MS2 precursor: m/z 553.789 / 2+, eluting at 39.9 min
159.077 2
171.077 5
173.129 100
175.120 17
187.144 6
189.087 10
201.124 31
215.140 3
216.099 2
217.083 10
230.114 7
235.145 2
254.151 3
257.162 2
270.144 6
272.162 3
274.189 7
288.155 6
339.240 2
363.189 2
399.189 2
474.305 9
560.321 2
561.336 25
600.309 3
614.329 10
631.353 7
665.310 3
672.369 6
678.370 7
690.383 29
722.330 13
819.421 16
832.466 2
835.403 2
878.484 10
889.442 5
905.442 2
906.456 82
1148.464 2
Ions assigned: 175.120 (y1) | 274.189 (y2) | 474.305 (y4) | 561.336 (y5) | 690.383 (y6) | 819.421 (y7) | 906.456 (y8) | 201.124 (b2) | 288.155 (b3) | 257.162 (y2-17) | 672.369 (y6-18) | 270.144 (b3-18) | 399.189 (b4-18) | 173.129 (a2) | 171.077 (ST-18 internal) | 189.087 (ST internal) | 217.083 (SE internal)
Top candidate: SLSEESTVVR - secure
Modifications: none
Molecular formula: C45H79N13O19
Share of listed intensity explained: 78%
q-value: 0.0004
Source protein: NAD(P)-binding domain-containing protein (THAPSDRAFT_25787, B8CFY7)
Position in protein: 119-128
Stretches of unproven order: S1-L2, T7-V8

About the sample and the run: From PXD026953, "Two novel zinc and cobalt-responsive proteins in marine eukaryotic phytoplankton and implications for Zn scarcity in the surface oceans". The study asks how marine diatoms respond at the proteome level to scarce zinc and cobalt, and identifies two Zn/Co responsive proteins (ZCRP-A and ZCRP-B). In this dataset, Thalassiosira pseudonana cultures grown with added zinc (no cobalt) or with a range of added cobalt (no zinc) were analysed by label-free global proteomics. Sample conditions: organism: Thalassiosira pseudonana; strain: CCMP1335; material: whole cells; treatment: cobalt added (no zinc); time: log phase; medium: EDTA-buffered trace metal seawater medium. The digestion used trypsin. MS/MS acquired on Q Exactive.